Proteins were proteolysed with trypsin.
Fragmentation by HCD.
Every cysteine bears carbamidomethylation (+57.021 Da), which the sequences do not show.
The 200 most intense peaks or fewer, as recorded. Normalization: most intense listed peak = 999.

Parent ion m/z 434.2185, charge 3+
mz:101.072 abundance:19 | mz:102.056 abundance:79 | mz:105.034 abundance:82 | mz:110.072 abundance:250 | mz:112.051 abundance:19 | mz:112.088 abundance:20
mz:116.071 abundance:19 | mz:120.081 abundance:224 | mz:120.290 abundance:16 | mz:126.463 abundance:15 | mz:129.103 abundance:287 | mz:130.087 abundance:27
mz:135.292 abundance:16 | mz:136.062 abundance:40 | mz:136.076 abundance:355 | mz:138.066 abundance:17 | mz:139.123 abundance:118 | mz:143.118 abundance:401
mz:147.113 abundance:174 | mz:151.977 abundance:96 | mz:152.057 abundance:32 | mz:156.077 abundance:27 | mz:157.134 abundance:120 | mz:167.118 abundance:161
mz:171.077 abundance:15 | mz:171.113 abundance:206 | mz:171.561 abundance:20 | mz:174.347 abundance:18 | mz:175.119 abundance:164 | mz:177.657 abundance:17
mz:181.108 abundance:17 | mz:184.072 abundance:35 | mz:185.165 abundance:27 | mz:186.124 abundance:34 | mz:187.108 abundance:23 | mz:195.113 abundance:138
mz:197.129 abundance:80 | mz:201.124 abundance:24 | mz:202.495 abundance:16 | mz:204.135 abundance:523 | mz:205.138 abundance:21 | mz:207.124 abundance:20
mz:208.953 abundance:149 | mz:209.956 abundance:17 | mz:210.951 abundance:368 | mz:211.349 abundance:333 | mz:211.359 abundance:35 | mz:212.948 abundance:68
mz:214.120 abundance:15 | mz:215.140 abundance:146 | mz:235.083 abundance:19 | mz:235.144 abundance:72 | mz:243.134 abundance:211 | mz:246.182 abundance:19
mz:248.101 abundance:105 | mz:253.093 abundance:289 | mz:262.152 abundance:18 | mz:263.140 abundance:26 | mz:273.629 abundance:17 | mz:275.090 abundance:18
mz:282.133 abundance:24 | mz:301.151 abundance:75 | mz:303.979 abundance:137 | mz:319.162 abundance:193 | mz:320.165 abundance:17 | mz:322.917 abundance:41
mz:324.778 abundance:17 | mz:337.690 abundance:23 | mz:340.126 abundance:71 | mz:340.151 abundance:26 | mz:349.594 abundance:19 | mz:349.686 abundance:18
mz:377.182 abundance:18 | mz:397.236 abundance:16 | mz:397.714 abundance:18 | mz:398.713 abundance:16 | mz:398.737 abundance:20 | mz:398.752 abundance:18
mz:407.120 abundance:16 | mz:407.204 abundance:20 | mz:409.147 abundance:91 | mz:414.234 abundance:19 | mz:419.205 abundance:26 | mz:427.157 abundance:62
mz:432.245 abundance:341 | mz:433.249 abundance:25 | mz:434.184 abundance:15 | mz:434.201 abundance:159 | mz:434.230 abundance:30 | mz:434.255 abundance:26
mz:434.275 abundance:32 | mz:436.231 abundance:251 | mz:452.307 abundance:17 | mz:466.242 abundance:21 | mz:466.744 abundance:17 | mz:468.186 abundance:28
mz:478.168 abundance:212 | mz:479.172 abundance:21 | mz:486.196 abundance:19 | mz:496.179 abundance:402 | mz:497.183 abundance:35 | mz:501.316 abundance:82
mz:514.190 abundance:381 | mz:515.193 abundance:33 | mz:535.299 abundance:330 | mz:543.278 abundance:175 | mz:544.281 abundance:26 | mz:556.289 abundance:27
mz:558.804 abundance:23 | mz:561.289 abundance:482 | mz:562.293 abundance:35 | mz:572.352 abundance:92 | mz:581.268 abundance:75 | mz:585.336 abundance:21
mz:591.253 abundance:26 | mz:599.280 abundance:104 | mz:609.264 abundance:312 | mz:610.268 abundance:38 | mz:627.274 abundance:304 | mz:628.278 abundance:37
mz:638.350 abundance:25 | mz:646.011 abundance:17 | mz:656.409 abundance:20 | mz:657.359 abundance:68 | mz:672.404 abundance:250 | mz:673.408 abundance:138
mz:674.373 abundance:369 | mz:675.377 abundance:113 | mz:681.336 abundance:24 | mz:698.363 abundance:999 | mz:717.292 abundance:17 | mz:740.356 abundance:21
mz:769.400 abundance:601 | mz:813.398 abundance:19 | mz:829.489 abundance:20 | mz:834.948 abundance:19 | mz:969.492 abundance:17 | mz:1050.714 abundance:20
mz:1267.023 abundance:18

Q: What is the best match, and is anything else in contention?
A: {"HDSSSILELDGK": "99%"}

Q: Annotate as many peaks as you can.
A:
147.113  y1
204.135  y2
319.162  y3
432.245  y4
561.289  y5
674.373  y6
337.690  y6 2+
253.093  b2
340.126  b3
427.157  b4
514.190  b5
627.274  b6
740.356  b7
129.103  y1-H2O
130.087  y1-NH3
186.124  y2-H2O
187.108  y2-NH3
301.151  y3-H2O
414.234  y4-H2O
543.278  y5-H2O
235.083  b2-H2O
409.147  b4-H2O
496.179  b5-H2O
609.264  b6-H2O
486.196  a5
599.280  a6
102.056  imm E
110.072  imm H
205.138  y2 M+1
320.165  y3 M+1
433.249  y4 M+1
497.183  b5-H2O M+1
515.193  b5 M+1
544.281  y5-H2O M+1
562.293  y5 M+1
610.268  b6-H2O M+1
628.278  b6 M+1
675.377  y6 M+1

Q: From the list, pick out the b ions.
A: b2, b3, b4, b5, b6 and b7.